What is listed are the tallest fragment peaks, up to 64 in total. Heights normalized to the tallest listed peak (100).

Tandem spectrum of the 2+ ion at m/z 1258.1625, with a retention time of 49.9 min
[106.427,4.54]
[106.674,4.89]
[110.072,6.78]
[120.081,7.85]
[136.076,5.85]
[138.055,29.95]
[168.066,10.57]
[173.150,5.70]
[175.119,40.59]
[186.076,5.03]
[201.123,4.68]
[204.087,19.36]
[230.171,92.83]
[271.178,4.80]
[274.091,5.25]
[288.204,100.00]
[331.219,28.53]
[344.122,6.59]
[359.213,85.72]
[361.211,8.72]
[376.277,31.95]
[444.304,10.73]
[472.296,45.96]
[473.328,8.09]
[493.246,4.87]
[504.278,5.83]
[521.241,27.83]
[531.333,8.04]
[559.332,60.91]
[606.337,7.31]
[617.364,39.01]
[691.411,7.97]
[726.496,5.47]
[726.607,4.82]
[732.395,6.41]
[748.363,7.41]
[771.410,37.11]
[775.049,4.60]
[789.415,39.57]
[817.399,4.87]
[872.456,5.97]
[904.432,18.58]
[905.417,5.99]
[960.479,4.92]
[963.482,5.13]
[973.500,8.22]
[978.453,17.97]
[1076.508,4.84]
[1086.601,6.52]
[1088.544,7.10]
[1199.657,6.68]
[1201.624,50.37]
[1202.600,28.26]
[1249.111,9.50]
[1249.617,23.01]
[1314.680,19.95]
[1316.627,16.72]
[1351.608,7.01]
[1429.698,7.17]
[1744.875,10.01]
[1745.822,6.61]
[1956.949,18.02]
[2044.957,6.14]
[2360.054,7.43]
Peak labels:
  175.119 y1 +R
  288.204 y2 +L
  504.278 y4 +SE
  617.364 y5 +I
  732.395 y6 +D
  960.479 y8 +NN
  1088.544 y9 +Q
  1201.624 y10 +L
  1316.627 y11 +D
  1744.875 y15
  1956.949 y17 +PD
  359.213 b1 +(+229.16)-E
  472.296 b2 +I
  559.332 b3 +S
  771.410 b5 +PD
  872.456 b6 +T
  973.500 b7 +T
  1086.601 b8 +L
  1199.657 b9 +L
  1314.680 b10 +D
  271.178 y2-NH3
  331.219 a1
  444.304 a2
  531.333 a3
  201.123 internal IS
  344.122 internal NND
  230.171 tag ion
Interpretation: (+229.16)-EISPDTTLLDLQNNDISELR
Probability: 0.99
Modifications: a TMT 6/10/11-plex tag on the N-terminus
Formula: C104[13C]4H180N27[15N]O40
Theoretical neutral mass: 2514.3016 Da
Bond coverage: 16 of 19
Neutral mass: 2514.310 Da

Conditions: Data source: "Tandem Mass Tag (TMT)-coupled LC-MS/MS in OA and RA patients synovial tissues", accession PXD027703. organism=Homo sapiens. Sample details: run type: fraction series; material: synovial tissue; mixed groups: rheumatoid arthritis pools and osteoarthritis pools; extract: high pH reversed-phase peptide fraction. Digestion was done with trypsin. Precursors were fragmented using HCD; instrument: Q Exactive.